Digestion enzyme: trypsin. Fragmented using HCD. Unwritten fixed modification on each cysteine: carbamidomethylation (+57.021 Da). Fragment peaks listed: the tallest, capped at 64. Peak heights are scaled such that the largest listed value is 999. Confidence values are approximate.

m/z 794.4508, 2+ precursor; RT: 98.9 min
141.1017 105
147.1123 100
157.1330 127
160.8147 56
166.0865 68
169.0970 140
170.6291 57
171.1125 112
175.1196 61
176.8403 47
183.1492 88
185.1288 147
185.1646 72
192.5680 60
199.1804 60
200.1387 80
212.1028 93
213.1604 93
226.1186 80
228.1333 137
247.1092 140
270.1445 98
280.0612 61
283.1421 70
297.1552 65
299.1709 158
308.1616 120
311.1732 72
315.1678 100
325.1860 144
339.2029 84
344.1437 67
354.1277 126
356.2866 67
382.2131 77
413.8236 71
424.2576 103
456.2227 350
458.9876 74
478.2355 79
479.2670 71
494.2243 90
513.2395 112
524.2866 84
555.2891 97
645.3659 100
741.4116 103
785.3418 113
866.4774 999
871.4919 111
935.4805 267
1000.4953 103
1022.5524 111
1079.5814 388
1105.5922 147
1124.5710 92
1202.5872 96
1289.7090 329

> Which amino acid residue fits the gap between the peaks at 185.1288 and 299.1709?
The gap is 114.0421, which matches asparagine (N), residue mass 114.0429.

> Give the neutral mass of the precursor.
With 1.00728 as the proton mass, (m/z − 1.00728) × 2 = 1586.887 Da.

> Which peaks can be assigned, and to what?
147.11 → y1+
157.13 → a2+
185.13 → b2+
228.13 → internal LGG
299.17 → b3+
311.17 → internal GGVP
325.19 → internal INP
424.26 → internal PLGGV
456.22 → y4+
555.29 → y5+
645.37 → y13++
866.48 → y8+
1022.55 → y10+
1079.58 → y11+
1289.71 → y13+

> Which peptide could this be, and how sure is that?
AINPLGGVPTLVHDGK (90%)

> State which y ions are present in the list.
y1, y4, y5, y8, y10, y11 and y13.